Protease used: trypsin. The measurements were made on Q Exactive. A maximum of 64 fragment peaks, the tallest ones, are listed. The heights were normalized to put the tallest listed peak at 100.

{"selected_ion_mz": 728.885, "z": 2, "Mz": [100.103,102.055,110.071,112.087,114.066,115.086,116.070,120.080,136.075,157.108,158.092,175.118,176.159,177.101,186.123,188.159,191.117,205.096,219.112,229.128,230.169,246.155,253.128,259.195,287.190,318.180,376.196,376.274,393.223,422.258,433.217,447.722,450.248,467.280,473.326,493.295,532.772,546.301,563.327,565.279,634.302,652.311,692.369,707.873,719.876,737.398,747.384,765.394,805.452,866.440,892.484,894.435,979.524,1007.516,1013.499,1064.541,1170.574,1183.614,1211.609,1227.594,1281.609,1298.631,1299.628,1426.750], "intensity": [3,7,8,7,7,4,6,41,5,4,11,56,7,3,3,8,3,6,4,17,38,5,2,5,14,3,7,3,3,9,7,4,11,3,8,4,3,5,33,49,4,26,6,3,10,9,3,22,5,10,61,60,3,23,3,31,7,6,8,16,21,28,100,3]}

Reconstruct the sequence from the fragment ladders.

Precursor m/z 728.885, charge 2+, neutral mass 1455.755 Da.

y ions, from the C-terminus, starting at water plus a proton (19.018):
y1 175.118: +156.100 = R
y2 246.155: +71.037 = A
y3 393.223: +147.068 = F
y5 563.327: +170.104 = possibly A + V, or G + L/I
y6 692.369: +129.042 = E
y7 805.452: +113.083 = L/I
y8 892.484: +87.032 = S
y10 1170.574: +278.090 = possibly D + Y, or F + M, or M + M(+15.99)
Gap from the last y ion to MH+: 286.19 = G with the terminal +229.16

From a start of one proton (1.007), the b ions read from the N-terminal end:
b1 287.190: +286.183 = G with the terminal +229.16
b2 450.248: +163.058 = Y
b3 565.279: +115.031 = D
b4 652.311: +87.032 = S
b5 765.394: +113.083 = L/I
b6 894.435: +129.041 = E
b7 1007.516: +113.081 = L/I
b8 1064.541: +57.025 = G
b9 1211.609: +147.068 = F
MH+ less water exceeds the last b ion by 227.14, corresponding to possibly A + R, or L/I + N, or Q + V

The matching sequence is [+229.1629]-GYDSIELGFAR, which has a calculated mass of 1455.756 Da. Note that the steps do not separate L from I.

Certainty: 99%
Assigned peaks: 102.06 (immonium E) | 112.09 (immonium R-NH3) | 120.08 (immonium F) | 136.08 (immonium Y) | 157.11 (y1-H2O) | 158.09 (y1-NH3) | 175.12 (y1) | 177.10 (int. GF-CO) | 191.12 (int. FA-CO) | 205.10 (int. GF) | 219.11 (int. FA) | 229.13 (y2-NH3) | 230.17 (tag ion) | 246.16 (y2) | 259.20 (a1) | 287.19 (b1) | 318.18 (int. LGF) | 376.20 (y3-NH3) | 393.22 (y3) | 422.26 (a2) | 433.22 (y4-NH3) | 450.25 (b2) | 546.30 (y5-NH3) | 563.33 (y5) | 565.28 (b3) | 634.30 (b4-H2O) | 652.31 (b4) | 692.37 (y6) | 719.88 (p-H2O^2+) | 737.40 (a5) | 747.38 (b5-H2O) | 765.39 (b5) | 805.45 (y7) | 866.44 (a6) | 892.48 (y8) | 894.44 (b6) | 979.52 (a7) | 1007.52 (b7) | 1064.54 (b8) | 1170.57 (y10) | 1183.61 (a9) | 1211.61 (b9)